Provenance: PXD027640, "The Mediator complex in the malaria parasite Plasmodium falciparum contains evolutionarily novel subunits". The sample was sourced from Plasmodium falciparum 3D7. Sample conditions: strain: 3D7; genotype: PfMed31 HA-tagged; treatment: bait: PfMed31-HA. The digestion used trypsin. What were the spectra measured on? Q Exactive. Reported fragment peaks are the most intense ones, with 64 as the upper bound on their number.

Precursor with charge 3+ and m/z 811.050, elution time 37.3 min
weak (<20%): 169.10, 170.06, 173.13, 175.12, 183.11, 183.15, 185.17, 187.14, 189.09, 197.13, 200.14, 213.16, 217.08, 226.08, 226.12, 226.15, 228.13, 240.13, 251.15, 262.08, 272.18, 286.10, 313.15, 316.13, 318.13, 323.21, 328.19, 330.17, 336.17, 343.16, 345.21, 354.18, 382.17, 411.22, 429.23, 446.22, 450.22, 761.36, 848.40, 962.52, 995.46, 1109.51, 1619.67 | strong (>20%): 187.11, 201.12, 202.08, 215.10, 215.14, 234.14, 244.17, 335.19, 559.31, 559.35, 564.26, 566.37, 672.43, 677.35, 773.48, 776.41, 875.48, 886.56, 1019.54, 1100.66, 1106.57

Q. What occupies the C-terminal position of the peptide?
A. Lysine [K].

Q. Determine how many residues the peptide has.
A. The peptide is 22 residues long.

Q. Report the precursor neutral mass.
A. Neutral mass = 3 × (m/z − 1.00728) = 2430.128 Da.

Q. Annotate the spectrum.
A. 776.41 y7; 677.35 y6; 215.10 b3-NH3++; 564.26 y5; 1106.57 y11; 559.31 b4; 1019.54 y10; 875.48 y8; 234.14 y2; 335.19 y3; 450.22 y4; 962.52 y9; 1109.51 b9; 995.46 b8; 848.40 b7; 761.36 b6; 446.22 b3; 343.16 int. LND

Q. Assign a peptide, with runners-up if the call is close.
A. KMWISDSFNSESGSVVLNDTSK
P(correct): 0.99
Lower-ranked matches: none